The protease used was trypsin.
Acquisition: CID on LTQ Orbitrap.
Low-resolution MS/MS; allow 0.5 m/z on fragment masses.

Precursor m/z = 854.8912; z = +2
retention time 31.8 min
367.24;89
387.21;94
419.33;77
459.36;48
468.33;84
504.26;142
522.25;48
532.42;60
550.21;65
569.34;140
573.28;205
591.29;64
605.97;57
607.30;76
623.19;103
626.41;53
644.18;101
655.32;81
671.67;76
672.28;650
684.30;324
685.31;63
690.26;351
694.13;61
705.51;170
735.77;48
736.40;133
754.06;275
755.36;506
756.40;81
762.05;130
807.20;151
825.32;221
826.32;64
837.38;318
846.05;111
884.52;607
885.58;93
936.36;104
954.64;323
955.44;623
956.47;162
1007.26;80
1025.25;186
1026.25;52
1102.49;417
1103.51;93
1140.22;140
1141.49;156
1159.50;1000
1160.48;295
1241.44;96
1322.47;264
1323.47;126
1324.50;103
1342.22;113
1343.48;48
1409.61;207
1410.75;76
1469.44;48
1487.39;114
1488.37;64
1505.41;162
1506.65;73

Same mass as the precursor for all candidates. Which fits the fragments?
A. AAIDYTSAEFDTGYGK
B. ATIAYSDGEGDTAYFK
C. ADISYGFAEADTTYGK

Result: C, ADISYGFAEADTTYGK. Matching the b and y ions to the spectrum gives 3 for A, 2 for B and 24 for C.

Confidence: almost certain
Identified fragments:
  367.24 y3
  387.21 b4
  468.33 y4
  522.25 a5
  532.42 b5-H2O
  550.21 b5
  569.34 y5
  607.30 b6
  684.30 y6
  685.31 y6 M+1
  705.51 y13^2
  736.40 b7-H2O
  755.36 y7
  756.40 y7 M+1
  762.05 y14^2
  807.20 b8-H2O
  825.32 b8
  826.32 b8 M+1
  846.05 p-H2O^2
  884.52 y8
  885.58 y8 M+1
  936.36 b9-H2O
  954.64 b9
  955.44 y9
  956.47 y9 M+1
  1025.25 b10
  1026.25 b10 M+1
  1102.49 y10
  1103.51 y10 M+1
  1140.22 b11
  1141.49 y11-H2O
  1159.50 y11
  1160.48 y11 M+1
  1241.44 b12
  1322.47 y12
  1323.47 y12 M+1
  1409.61 y13
  1410.75 y13 M+1